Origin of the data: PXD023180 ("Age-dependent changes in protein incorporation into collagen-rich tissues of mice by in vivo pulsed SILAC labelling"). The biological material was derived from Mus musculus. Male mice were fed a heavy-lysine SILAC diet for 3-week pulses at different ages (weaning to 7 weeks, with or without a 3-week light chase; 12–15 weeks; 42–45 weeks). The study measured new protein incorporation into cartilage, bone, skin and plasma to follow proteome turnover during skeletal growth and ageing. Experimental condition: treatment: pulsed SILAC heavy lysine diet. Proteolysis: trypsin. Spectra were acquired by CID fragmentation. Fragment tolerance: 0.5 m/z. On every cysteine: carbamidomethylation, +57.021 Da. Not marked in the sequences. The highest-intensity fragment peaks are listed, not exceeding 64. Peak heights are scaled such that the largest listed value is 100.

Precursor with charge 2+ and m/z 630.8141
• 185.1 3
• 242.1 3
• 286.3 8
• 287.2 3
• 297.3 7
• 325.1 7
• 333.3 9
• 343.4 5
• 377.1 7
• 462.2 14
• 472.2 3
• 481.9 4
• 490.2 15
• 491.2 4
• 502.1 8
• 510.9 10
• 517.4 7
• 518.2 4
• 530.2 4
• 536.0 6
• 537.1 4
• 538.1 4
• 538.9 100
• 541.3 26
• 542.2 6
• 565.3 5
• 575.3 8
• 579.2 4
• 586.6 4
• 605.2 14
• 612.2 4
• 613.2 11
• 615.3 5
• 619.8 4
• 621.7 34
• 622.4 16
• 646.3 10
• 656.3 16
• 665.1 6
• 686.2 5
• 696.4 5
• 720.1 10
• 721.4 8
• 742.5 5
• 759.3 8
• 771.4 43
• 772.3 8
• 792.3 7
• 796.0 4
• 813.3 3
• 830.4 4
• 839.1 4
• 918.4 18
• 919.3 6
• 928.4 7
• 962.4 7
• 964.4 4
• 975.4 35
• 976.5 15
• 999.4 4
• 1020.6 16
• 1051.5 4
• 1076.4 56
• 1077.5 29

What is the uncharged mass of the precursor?
That works out to 1259.614 Da: (m/z − 1.00728) × 2.

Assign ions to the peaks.
541.3 y5, 656.3 y6, 771.4 y7, 918.4 y8, 975.4 y9, 1076.4 y10, 538.9 y10++, 185.1 b2, 286.3 b3, 490.2 b5, 605.2 b6, 964.4 b9, 1051.5 b10, 325.1 b4-H2O, 472.2 b5-H2O, 462.2 a5, 621.7 parent-H2O++, 491.2 b5 13C, 542.2 y5 13C, 772.3 y7 13C, 919.3 y8 13C, 976.5 y9 13C, 1077.5 y10 13C

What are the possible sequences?
#1 AITGFDDPFSGK[+6.0201] (99%)

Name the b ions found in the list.
b2, b3, b5, b6, b9 and b10.

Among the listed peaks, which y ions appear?
y5, y6, y7, y8, y9 and y10.

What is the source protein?
Desmoplakin (Dsp, E9Q557), residues 2104 to 2115.